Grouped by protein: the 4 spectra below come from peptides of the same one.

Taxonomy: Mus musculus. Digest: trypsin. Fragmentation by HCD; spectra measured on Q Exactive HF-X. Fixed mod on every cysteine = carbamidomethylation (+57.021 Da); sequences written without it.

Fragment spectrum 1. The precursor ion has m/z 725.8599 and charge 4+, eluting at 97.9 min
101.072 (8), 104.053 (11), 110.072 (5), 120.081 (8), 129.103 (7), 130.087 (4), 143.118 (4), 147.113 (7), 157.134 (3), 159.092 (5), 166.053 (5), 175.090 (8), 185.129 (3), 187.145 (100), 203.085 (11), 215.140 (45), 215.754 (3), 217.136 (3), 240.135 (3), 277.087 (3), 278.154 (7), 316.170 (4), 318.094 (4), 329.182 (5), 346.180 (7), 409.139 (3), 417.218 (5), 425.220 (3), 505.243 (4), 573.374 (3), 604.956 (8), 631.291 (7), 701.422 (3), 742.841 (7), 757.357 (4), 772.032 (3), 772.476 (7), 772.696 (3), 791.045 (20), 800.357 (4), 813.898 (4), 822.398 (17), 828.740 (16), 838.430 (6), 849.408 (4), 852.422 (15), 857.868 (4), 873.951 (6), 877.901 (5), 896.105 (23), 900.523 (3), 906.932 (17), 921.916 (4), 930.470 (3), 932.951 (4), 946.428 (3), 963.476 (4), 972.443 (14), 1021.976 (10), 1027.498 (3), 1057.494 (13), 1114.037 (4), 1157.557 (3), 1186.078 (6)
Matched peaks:
| m/z | ion |
|---|---|
| 147.113 | y1 |
| 278.154 | y2 |
| 425.220 | y3 |
| 822.398 | y6 |
| 742.841 | y12^2+ |
| 800.357 | y13^2+ |
| 857.868 | y14^2+ |
| 921.916 | y15^2+ |
| 972.443 | y16^2+ |
| 1021.976 | y17^2+ |
| 1057.494 | y18^2+ |
| 1114.037 | y19^2+ |
| 1157.557 | y20^2+ |
| 772.032 | y20^3+ |
| 791.045 | y21^3+ |
| 828.740 | y22^3+ |
| 852.422 | y23^3+ |
| 896.105 | y24^3+ |
| 215.140 | b2 |
| 346.180 | b3 |
| 417.218 | b4 |
| 129.103 | y1-H2O |
| 130.087 | y1-NH3 |
| 187.145 | a2 |
| 157.134 | internal AL-CO |
| 175.090 | internal MA-CO |
| 185.129 | internal AL |
| 203.085 | internal MA |
| 316.170 | internal LMA |
| 329.182 | internal ALGS |
| 104.053 | immonium M |
| 120.081 | immonium F |
| 159.092 | immonium W |
What it could be: {"TLMALGSLAVTKN(deam)DGNYRGDPNWFMK": "firm, 98%"}

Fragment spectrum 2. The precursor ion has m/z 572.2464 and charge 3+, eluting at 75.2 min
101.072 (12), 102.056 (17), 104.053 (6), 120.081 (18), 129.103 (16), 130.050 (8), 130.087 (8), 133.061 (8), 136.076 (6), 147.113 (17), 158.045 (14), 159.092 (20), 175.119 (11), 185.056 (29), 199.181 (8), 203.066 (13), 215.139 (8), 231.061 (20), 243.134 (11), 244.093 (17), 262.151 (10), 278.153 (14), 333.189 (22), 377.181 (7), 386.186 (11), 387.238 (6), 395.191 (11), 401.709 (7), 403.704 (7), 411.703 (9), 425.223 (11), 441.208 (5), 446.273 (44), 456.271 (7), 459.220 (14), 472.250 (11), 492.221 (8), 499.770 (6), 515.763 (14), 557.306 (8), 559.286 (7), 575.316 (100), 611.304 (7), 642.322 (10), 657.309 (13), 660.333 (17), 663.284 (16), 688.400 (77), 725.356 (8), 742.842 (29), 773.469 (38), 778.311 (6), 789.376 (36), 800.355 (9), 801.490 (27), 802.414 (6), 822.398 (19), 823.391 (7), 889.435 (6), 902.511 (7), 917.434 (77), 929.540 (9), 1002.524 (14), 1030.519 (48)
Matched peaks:
| m/z | ion |
|---|---|
| 147.113 | y1 |
| 278.153 | y2 |
| 425.223 | y3 |
| 611.304 | y4 |
| 822.398 | y6 |
| 411.703 | y6^2+ |
| 657.309 | y10^2+ |
| 742.842 | y12^2+ |
| 800.355 | y13^2+ |
| 231.061 | b2 |
| 778.311 | b7 |
| 129.103 | y1-H2O |
| 130.087 | y1-NH3 |
| 203.066 | a2 |
| 492.221 | internal YRGD |
| 104.053 | immonium M |
| 120.081 | immonium F |
| 136.076 | immonium Y |
| 159.092 | immonium W |
What it could be: {"N(deam)DGNYRGDPNWFMK": "firm, 99%"}

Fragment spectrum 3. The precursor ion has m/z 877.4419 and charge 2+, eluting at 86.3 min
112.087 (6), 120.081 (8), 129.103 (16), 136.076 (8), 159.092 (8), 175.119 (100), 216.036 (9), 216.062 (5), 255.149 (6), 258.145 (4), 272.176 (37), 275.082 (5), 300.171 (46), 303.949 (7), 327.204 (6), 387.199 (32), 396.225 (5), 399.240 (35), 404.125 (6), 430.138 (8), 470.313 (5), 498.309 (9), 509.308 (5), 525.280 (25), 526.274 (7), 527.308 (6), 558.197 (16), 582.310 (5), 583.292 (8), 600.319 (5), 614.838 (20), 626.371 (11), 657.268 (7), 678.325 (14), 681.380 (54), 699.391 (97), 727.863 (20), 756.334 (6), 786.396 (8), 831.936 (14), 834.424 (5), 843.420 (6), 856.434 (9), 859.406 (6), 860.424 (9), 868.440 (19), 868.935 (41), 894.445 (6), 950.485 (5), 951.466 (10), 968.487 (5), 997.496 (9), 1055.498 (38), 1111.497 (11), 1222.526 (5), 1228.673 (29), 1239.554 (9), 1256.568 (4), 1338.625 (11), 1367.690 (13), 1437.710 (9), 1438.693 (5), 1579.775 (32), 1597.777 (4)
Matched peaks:
| m/z | ion |
|---|---|
| 175.119 | y1 |
| 387.199 | y3 |
| 600.319 | y5 |
| 699.391 | y6 |
| 968.487 | y9 |
| 678.325 | y12^2+ |
| 727.863 | y13^2+ |
| 300.171 | b2 |
| 399.240 | b3 |
| 498.309 | b4 |
| 626.371 | b5 |
| 786.396 | b6 |
| 843.420 | b7 |
| 1055.498 | b9 |
| 1367.690 | b12 |
| 1579.775 | b14 |
| 526.274 | y4-NH3 |
| 582.310 | y5-H2O |
| 583.292 | y5-NH3 |
| 681.380 | y6-H2O |
| 894.445 | y8-NH3 |
| 950.485 | y9-H2O |
| 951.466 | y9-NH3 |
| 1111.497 | y10-NH3 |
| 1239.554 | y11-NH3 |
| 1338.625 | y12-NH3 |
| 272.176 | a2 |
| 470.313 | a4 |
| 868.440 | precursor-H2O^2+ |
| 868.935 | precursor-NH3^2+ |
| 327.204 | internal VVQ |
| 430.138 | internal CGPD |
| 525.280 | internal PDVGR |
| 112.087 | immonium R-NH3 |
| 159.092 | immonium W |
What it could be: {"WIVVQCGPDVGRPDR": "firm, 99%"}

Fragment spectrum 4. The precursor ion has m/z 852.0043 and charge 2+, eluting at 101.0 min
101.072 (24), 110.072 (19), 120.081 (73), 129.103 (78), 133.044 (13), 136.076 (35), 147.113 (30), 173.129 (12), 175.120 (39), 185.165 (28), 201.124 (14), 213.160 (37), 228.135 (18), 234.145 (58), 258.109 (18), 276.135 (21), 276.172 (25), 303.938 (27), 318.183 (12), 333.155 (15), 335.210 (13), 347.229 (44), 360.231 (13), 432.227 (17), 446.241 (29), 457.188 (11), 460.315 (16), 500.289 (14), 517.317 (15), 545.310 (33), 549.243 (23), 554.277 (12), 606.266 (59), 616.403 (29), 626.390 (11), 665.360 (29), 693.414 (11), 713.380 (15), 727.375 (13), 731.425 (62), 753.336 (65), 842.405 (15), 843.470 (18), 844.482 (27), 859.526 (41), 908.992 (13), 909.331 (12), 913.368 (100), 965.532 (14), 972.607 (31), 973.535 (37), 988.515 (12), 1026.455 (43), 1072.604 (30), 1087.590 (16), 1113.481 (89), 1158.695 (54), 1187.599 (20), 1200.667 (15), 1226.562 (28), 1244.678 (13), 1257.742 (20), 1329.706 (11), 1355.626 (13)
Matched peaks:
| m/z | ion |
|---|---|
| 147.113 | y1 |
| 234.145 | y2 |
| 347.229 | y3 |
| 460.315 | y4 |
| 616.403 | y6 |
| 731.425 | y7 |
| 859.526 | y8 |
| 972.607 | y9 |
| 1158.695 | y10 |
| 1257.742 | y11 |
| 693.414 | y12^2+ |
| 318.183 | b3 |
| 446.241 | b4 |
| 545.310 | b5 |
| 844.482 | b7 |
| 1087.590 | b9 |
| 129.103 | y1-H2O |
| 713.380 | b6-H2O |
| 517.317 | a5 |
| 333.155 | internal GFQ |
| 432.227 | internal GFQV |
| 101.072 | immonium Q |
| 120.081 | immonium F |
What it could be: {"LGFQVWLKN(deam)GVILSK": "firm, 99%"}

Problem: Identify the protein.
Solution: Transgelin (Tagln, P37804).

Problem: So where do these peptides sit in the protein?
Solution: WIVVQCGPDVGRPDR (33-47), LGFQVWLKNGVILSK (50-64), TLMALGSLAVTKNDGNYRGDPNWFMK (129-154), NDGNYRGDPNWFMK (141-154).

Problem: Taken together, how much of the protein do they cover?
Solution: Covered residues: 56/201 (28%).